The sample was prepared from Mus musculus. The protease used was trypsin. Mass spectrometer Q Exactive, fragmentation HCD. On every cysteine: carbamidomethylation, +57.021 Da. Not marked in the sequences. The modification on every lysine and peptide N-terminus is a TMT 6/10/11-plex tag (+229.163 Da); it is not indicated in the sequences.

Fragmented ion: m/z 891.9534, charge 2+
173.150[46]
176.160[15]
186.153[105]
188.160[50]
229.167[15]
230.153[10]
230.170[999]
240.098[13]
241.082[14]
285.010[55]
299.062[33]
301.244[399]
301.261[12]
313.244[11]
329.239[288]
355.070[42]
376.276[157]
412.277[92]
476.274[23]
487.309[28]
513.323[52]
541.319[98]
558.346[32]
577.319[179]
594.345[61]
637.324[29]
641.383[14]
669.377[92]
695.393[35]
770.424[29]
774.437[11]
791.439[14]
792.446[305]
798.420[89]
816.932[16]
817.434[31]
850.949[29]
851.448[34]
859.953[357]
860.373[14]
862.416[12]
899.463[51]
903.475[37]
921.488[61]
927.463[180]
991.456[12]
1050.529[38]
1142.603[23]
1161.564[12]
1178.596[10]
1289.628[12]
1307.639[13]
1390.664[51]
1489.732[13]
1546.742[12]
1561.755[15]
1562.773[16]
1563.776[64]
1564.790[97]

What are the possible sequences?
VM[Oxidation]EQEEPTW[Dioxidation]K 0.90

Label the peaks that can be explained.
tag ion 230.170; a1 301.244; b1 329.239; y1 376.276; b2-CH4SO 412.277; b2 476.274; b3-CH4SO 541.319; a3 577.319; y2 594.345; b4-CH4SO 669.377; y3 695.393; y4-H2O 774.437; y4 792.446; b5-CH4SO 798.420; p-CH4SO 2+ 859.953; b5 862.416; y5-H2O 903.475; y5 921.488; b6-CH4SO 927.463; b6 991.456; y6 1050.529; y7-NH3 1161.564; y7 1178.596; y8-H2O 1289.628; y8 1307.639; y9-CH4SO 1390.664

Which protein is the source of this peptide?
Actin-binding Rho-activating protein (Abra, Q8BUZ1), residues 170 to 179.